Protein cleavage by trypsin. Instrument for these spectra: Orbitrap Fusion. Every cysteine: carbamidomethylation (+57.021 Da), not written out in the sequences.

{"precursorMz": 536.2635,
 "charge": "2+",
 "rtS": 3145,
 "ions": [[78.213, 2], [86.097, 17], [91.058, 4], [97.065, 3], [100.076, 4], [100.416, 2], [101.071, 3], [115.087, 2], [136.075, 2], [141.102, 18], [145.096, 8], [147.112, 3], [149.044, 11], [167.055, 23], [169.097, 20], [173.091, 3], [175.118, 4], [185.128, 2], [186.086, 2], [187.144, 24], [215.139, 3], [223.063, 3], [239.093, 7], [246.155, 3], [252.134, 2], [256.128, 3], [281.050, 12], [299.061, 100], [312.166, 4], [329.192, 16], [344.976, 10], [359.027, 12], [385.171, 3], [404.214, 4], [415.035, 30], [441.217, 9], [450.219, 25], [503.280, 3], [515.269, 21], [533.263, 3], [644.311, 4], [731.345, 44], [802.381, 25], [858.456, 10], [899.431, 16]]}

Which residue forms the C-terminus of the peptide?
The residue is arginine (R).

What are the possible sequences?
ATPASEWPGR (0.99)

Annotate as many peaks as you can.
a_2 (145.096); b_2 (173.091); y_1 (175.118); b_3-H2O (252.134); internal PAS (256.128); y_3-NH3 (312.166); y_3 (329.192); internal PASE (385.171); y_8-H2O^2 (441.217); y_8^2 (450.219); y_4 (515.269); y_5 (644.311); y_6 (731.345); y_7 (802.381); y_8 (899.431)

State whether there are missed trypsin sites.
Missed sites: 0.

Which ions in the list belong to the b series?
b2.

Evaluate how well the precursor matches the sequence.
The computed m/z is 536.2645; the error is therefore -1.9 ppm.

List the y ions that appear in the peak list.
y1, y3, y4, y5, y6, y7 and y8.